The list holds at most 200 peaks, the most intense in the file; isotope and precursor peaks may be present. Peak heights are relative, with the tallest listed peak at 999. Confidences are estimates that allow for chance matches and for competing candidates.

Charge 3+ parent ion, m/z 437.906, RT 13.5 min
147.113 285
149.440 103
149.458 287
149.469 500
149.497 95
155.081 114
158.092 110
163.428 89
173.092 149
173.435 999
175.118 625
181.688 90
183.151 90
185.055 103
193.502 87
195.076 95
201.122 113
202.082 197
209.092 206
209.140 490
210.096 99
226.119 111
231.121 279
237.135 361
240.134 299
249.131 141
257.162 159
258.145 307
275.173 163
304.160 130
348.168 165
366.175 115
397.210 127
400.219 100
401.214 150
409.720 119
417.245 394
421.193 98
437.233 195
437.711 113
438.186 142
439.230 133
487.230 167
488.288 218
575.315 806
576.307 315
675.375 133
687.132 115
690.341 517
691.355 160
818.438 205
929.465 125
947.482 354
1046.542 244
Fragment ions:
y1-NH3	158.092
y1	175.118
b2-NH3	249.131
y2	304.160
HVE-H2O internal	348.168
HVE internal	366.175
y3-NH3	400.219
y7-NH3++	401.214
y7++	409.720
y3	417.245
y4	488.288
y5	575.315
y6	690.341
y7	818.438
y8-H2O	929.465
y8	947.482
y9	1046.542
Interpretation: KHVEKDSALER
Confidence: almost certain
Calculated monoisotopic mass: 1310.6943 Da; Intensity explained: 37%; Bonds covered: 9 of 10; Protein: Class III stress response-related ATPase, AAA+ superfamily (clpC, Q18CA9); Protein positions: 328-338; Taxon: Clostridioides difficile; Neutral mass: 1310.696 Da; Residues the ladder does not order: K1-H2

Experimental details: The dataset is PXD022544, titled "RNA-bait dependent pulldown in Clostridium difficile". This one is from Clostridioides difficile 630. Recorded for this sample: strain: 630; material: cell lysate; extract: RNA-bait pull-down eluate (streptavidin beads). The digestion used trypsin. Mass spectrometer: Orbitrap Fusion. Fragmentation method: HCD.